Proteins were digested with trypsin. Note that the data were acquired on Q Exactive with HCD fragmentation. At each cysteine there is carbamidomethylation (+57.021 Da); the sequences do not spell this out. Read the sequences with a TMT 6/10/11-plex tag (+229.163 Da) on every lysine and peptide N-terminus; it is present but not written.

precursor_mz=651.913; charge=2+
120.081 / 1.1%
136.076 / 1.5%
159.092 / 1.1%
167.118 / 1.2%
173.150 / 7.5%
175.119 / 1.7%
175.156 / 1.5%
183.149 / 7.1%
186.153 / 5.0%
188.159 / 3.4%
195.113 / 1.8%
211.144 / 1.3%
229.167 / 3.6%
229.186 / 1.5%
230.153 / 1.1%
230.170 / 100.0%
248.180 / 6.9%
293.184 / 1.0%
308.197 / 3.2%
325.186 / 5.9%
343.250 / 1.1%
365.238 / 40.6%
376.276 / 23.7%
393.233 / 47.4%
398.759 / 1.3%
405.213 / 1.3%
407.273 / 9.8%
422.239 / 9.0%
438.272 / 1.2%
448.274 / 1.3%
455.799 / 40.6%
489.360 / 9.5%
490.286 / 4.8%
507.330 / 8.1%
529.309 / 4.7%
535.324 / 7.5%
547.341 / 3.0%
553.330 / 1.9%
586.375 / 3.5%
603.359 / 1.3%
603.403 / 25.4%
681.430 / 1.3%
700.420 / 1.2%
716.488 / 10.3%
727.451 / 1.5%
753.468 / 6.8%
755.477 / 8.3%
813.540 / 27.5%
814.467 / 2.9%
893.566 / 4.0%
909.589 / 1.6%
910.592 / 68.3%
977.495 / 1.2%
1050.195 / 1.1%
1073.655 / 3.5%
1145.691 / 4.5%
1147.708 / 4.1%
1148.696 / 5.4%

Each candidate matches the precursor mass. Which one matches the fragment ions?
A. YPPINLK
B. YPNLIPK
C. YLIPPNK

Choose A, YPPINLK.

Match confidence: 99%
Assigned peaks:
376.276: y1
489.360: y2
603.403: y3
716.488: y4
813.540: y5
407.273: y5++
910.592: y6
455.799: y6++
393.233: b1
490.286: b2
700.420: b4
814.467: b5
586.375: y3-NH3
398.759: y5-NH3++
893.566: y6-NH3
365.238: a1
167.118: int. PP-CO
183.149: int. PI-CO
195.113: int. PP
211.144: int. PI
308.197: int. PPI
325.186: int. PIN
422.239: int. PPIN
438.272: int. PINL
535.324: int. PPINL
136.076: immonium Y
230.170: intact tag